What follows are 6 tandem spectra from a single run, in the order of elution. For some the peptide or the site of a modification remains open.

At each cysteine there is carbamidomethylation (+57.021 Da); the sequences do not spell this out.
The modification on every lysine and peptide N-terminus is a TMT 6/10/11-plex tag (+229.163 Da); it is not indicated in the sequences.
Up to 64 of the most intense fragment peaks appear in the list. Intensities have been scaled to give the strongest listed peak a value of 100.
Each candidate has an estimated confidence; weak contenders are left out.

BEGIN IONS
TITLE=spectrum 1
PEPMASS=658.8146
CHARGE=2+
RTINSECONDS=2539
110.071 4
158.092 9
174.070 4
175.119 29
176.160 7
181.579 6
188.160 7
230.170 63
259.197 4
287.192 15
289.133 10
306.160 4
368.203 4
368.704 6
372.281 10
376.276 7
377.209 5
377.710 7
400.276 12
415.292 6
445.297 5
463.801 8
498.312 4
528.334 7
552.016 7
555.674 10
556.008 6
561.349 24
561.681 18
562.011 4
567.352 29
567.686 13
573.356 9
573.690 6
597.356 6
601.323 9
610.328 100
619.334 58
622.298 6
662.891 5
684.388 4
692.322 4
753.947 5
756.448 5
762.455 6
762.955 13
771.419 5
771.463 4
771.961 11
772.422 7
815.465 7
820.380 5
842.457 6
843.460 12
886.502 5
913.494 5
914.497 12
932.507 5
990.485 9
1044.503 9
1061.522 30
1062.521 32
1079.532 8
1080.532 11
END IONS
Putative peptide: GLQS(+79.97)SSAAMR - fairly confident
Mass error: -0.9 ppm | Precursor neutral mass: 1315.615 Da
Ions assigned: y1-NH3 at 158.092 | y1 at 175.119 | intact tag at 230.170 | a1 at 259.197 | b1 at 287.192 | y2-NH3 at 289.133 | y2 at 306.160 | a2 at 372.281 | b2 at 400.276 | b3 at 528.334 | b4-H3PO4 at 597.356 | y6 at 622.298 | b5-H3PO4 at 684.388 | b6-H3PO4 at 771.419 | b7-H3PO4 at 842.457 | b8-H3PO4 at 913.494

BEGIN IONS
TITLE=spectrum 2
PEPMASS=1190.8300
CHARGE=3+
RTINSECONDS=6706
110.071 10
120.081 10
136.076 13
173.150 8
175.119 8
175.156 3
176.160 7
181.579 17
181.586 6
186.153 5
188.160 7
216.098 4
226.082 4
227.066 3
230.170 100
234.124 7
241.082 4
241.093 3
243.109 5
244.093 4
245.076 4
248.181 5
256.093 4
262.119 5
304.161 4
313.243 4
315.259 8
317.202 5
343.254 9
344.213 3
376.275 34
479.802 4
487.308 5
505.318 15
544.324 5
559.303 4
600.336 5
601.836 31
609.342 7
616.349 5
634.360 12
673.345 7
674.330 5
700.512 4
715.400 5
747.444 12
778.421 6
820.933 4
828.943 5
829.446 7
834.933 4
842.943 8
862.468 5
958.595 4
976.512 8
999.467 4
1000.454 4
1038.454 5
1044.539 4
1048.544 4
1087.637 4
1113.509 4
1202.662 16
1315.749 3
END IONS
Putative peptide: SQNNAS(+79.97)GENFSQMNFYNQYSGANFEQER - tentative; SQNNASGENFSQMNFYNQYS(+79.97)GANFEQER - doubtful; SQNNASGENFSQMNFYNQY(+79.97)SGANFEQER - doubtful; SQNNASGENFSQMNFY(+79.97)NQYSGANFEQER - doubtful
Localization is not certain.
Precursor neutral mass: 3569.468 Da
Ions assigned (first sequence): imm F at 120.081 | imm Y at 136.076 | y1 at 175.119 | intact tag at 230.170 | y2 at 304.161 | b1 at 317.202 | b3 at 559.303 | b4 at 673.345 | b8-H3PO4 at 999.467 | b9-H3PO4 at 1113.509

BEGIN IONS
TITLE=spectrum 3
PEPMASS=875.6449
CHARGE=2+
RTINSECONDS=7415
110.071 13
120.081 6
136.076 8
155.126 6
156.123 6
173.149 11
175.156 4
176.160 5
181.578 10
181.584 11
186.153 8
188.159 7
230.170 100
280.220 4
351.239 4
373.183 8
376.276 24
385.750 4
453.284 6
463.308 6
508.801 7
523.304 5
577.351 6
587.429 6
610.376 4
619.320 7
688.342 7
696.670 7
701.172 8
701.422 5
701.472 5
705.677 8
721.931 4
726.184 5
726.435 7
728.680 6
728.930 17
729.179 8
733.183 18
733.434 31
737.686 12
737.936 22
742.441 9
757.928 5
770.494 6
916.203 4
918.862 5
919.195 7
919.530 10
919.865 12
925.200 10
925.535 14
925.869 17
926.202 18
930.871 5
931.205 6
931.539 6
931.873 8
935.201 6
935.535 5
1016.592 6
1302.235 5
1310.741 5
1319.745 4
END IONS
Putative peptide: no peptide assigned
Precursor neutral mass: 1749.275 Da

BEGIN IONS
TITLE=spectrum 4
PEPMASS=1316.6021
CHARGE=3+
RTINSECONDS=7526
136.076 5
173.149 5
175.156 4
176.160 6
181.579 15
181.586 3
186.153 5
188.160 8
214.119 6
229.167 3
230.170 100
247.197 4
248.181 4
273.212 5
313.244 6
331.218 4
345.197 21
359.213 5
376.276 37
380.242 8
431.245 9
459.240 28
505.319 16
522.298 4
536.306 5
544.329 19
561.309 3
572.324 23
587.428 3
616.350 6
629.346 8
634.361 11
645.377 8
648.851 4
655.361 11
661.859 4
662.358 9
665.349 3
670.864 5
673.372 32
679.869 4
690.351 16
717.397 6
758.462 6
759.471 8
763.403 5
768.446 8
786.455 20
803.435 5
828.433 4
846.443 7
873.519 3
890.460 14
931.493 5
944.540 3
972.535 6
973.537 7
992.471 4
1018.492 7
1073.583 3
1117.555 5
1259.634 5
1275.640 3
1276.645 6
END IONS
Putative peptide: KGDNTS(+79.97)LSDMEEEY(+79.97)VNVNVNVNDEEEK - tentative; KGDNT(+79.97)SLSDMEEEY(+79.97)VNVNVNVNDEEEK - doubtful; KGDNTS(+79.97)LS(+79.97)DMEEEYVNVNVNVNDEEEK - doubtful; KGDNTSLS(+79.97)DMEEEY(+79.97)VNVNVNVNDEEEK - doubtful
Localization is not certain.
Precursor neutral mass: 3946.784 Da
Ions assigned (first sequence): imm Y at 136.076 | intact tag at 230.170 | y1 at 376.276 | b3^2 at 380.242 | y2 at 505.319 | b6-H3PO4^2 at 522.298 | b1 at 587.428 | y3-H2O at 616.350 | y3 at 634.361 | b9-H3PO4^2 at 679.869 | b3 at 759.471 | y4 at 763.403 | b4 at 873.519 | y6 at 992.471

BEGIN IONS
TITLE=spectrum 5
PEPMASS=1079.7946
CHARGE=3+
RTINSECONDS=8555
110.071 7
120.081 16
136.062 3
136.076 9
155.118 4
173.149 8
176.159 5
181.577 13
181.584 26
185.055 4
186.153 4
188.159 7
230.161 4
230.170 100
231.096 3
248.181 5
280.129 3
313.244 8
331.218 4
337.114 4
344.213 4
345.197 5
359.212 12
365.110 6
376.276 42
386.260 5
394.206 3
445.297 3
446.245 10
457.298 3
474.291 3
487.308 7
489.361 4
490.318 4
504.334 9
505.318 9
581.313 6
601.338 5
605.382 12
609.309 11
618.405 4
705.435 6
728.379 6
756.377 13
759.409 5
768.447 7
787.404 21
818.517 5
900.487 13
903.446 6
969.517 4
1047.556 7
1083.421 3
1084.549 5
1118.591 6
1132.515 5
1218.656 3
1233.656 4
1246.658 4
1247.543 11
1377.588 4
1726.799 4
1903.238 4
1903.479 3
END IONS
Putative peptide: no reliable match
Precursor neutral mass: 3236.362 Da

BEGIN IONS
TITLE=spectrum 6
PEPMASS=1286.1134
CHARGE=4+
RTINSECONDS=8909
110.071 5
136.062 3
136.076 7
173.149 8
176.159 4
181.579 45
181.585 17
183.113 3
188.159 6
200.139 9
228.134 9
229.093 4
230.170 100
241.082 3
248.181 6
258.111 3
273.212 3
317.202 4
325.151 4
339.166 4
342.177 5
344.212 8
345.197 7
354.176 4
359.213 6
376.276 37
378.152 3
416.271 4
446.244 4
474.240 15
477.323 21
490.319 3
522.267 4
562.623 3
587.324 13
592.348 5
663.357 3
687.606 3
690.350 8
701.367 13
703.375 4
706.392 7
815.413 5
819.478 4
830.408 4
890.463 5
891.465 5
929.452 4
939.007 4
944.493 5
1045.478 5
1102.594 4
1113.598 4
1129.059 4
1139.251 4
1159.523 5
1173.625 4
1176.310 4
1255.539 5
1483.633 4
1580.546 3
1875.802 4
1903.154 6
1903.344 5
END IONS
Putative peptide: DELNNNDNNNNLLNIQNVEIM(+15.99)EYAES(+79.97)IKS(+79.97)DNIINDTK - tentative; DELNNNDNNNNLLNIQNVEIM(+15.99)EY(+79.97)AESIKS(+79.97)DNIINDTK - doubtful; DELNNNDNNNNLLNIQNVEIM(+15.99)EY(+79.97)AES(+79.97)IKSDNIINDTK - doubtful
Localization is not certain.
Precursor neutral mass: 5140.424 Da
Ions assigned (first sequence): imm Y at 136.076 | intact tag at 230.170 | a1 at 317.202 | int. LNN at 342.177 | b1 at 345.197 | y1 at 376.276 | a2 at 446.244 | b2 at 474.240 | y2 at 477.323 | b3 at 587.324 | y3 at 592.348 | b4 at 701.367 | y4 at 706.392 | b5 at 815.413 | y5 at 819.478 | b6 at 929.452 | b9-NH3 at 1255.539 | b11-NH3 at 1483.633

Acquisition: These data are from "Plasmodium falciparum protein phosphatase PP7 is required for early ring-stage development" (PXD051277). Biological source: Plasmodium falciparum 3D7. Experimental condition: strain: 3D7 DiCre PP7-HA:loxP; material: schizonts (saponin-lysed parasite pellet); medium: RPMI 1640 with Albumax II in human erythrocytes; extract: SMOAC phosphopeptide enrichment, basic reversed-phase fractionation; tmt channels: vehicle (DMSO) vs rapamycin-induced PP7 disruption, 5 each; fraction: fraction 4. Peptides were produced with trypsin as the protease. Fragmentation by HCD; spectra measured on Orbitrap Eclipse.